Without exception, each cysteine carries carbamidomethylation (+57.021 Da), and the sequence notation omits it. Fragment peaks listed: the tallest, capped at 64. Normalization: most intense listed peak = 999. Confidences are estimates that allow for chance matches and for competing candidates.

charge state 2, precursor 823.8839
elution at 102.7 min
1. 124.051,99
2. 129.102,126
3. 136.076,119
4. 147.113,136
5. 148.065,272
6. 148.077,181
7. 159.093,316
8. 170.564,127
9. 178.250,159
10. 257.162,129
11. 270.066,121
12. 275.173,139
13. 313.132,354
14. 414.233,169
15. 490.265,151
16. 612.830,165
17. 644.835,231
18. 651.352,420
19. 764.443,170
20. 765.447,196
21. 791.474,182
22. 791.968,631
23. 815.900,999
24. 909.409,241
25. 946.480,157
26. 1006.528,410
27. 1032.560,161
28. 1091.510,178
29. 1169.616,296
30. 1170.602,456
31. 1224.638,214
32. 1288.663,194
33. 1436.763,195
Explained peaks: 129.10 y1-H2O; 136.08 immonium Y; 147.11 y1; 159.09 immonium W; 257.16 y2-H2O; 275.17 y2; 313.13 b3-H2O; 651.35 y6; 764.44 y7; 1006.53 y10; 1169.62 y11
Candidate sequences: {"GSWM(ox)YGGQIGGYVQK": 0.90}
Modified residues: oxidation on M4; Molecular formula: C74H107N19O22S; Mass error: -1.6 ppm; Share of listed intensity explained: 32%; Taxon: Caenorhabditis elegans; Neutral mass: 1645.753 Da

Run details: The sample is from Caenorhabditis elegans. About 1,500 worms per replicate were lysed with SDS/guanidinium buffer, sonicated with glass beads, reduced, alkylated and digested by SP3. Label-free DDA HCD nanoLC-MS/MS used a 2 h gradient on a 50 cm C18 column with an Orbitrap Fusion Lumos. Sample conditions: material: whole body; genotype: wild type; treatment: Pseudomonas lurida MYb11; time: 12 h post L4 (young adult); medium: peptone-free medium plates. The proteins were cleaved with trypsin. Fragmentation: HCD; instrument: Orbitrap Fusion Lumos.